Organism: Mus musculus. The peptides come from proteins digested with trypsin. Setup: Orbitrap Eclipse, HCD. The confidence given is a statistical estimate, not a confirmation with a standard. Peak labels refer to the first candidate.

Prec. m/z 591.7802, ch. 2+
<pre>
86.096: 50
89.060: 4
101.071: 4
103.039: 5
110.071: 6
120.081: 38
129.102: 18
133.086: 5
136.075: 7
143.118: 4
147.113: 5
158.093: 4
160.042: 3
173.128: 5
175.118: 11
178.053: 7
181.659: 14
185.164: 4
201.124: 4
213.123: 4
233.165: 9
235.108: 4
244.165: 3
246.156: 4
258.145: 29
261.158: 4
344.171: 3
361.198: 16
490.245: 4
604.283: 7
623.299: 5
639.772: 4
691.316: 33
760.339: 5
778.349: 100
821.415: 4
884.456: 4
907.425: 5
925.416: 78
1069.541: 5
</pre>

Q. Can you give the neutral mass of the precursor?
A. Neutral mass: 1181.546 Da; formula: (m/z − 1.00728) × 2.

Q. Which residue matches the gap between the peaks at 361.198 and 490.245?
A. Difference 129.047, in line with glutamate (E) (residue mass 129.043).

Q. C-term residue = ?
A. Residue: arginine (R).

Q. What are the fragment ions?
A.
175.118  y1
361.198  y2
490.245  y3
604.283  y4
691.316  y5
778.349  y6
925.416  y7
258.145  b3
158.093  y1-17
344.171  y2-17
760.339  y6-18
233.165  LF-28 internal
235.108  FS internal
261.158  LF internal
86.096  immonium L/I
120.081  immonium F

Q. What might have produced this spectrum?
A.
1. SGLFSSNEWR (99%)

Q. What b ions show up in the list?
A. b3.

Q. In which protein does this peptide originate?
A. Tripartite motif-containing protein 29 (Trim29, Q8R2Q0), residues 67 to 76.

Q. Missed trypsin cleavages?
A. Zero.